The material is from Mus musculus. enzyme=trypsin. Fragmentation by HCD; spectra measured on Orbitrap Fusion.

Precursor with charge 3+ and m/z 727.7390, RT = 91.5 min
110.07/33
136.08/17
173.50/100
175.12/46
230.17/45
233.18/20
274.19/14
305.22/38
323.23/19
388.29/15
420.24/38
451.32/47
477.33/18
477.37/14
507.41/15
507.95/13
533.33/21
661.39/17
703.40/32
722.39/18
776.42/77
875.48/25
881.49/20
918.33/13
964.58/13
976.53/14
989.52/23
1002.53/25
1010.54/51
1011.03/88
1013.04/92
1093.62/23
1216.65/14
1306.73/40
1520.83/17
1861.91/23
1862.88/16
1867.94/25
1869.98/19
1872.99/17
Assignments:
m/z 175.12: y1
m/z 274.19: y2
m/z 305.22: whole tag
m/z 420.24: b1
m/z 533.33: b2
m/z 661.39: b3
m/z 703.40: y9^2
m/z 776.42: b4
m/z 875.48: b5
m/z 881.49: y12^2
m/z 964.58: y5
m/z 989.52: b6
m/z 1093.62: y6
m/z 1306.73: y8
m/z 1520.83: y10
Top candidate: (+304.21)-DIQDVNVEEEK(+304.21)VR
Certainty: almost certain, 99%
Modifications: a TMTpro tag on the N-terminus and a TMTpro tag on K11; Mass error: +0.8 ppm; Explained intensity: 37%; Bond coverage: 10 of 12; Source protein: Cytochrome b-245 chaperone 1 (Cybc1, Q3TYS2); Protein positions: 106-118; Neutral mass: 2180.195 Da; Order not shown by the fragments: E9-K11